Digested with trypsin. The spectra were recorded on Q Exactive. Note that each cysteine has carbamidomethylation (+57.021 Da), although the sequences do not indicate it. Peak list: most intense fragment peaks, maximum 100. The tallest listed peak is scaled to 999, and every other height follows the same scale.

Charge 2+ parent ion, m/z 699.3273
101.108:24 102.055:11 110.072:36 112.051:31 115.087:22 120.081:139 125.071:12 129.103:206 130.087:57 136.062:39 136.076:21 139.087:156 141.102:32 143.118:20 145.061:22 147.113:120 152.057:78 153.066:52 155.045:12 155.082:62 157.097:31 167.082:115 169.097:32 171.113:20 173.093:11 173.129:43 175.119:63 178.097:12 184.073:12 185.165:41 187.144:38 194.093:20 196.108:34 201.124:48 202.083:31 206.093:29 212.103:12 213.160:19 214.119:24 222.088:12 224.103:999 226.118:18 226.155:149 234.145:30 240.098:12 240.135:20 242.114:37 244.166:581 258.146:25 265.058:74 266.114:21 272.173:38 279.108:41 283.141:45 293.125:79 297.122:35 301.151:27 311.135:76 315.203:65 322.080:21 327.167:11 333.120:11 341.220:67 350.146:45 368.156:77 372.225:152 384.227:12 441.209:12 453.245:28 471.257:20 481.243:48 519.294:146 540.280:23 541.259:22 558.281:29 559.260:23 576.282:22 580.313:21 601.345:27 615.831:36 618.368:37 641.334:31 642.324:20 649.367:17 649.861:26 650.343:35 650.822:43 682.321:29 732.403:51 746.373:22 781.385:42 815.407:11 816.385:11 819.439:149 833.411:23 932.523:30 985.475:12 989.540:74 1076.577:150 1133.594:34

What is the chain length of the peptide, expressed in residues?
A total of 14 residues.

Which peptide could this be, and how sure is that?
  S(ph)PGSGLSNVFGAPK, 99%

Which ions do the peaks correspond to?
101.108 K immonium, 120.081 F immonium, 129.103 y1-H2O+, 130.087 y1-NH3+, 141.102 int(AP-CO), 143.118 int(GL-CO), 145.061 int(GS), 147.113 y1+, 155.082 int(PG), 167.082 b2-H3PO4+, 169.097 int(AP), 171.113 int(GL), 173.129 int(LS-CO), 184.073 int(SN-H2O), 201.124 int(LS), 202.083 int(SN), 214.119 int(NV), 224.103 b3-H3PO4+, 226.118 int(GAP), 226.155 y2-H2O+, 240.135 int(SGL-H2O), 242.114 int(PGS), 244.166 y2+, 258.146 int(SGL), 265.058 b2+, 283.141 int(SNV-H2O), 301.151 int(SNV), 311.135 b4-H3PO4+, 315.203 y3+, 322.080 b3+, 368.156 b5-H3PO4+, 372.225 y4+, 481.243 b6-H3PO4+, 519.294 y5+, 615.831 y13++, 618.368 y6+, 650.343 precursor-H3PO4++, 682.321 b8-H3PO4+, 732.403 y7+, 781.385 b9-H3PO4+, 819.439 y8+, 932.523 y9+, 985.475 b11-H3PO4+, 989.540 y10+, 1076.577 y11+, 1133.594 y12+

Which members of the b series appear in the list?
b2 and b3.

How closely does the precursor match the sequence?
The m/z should be 699.3267 in theory, so the error is +0.9 ppm.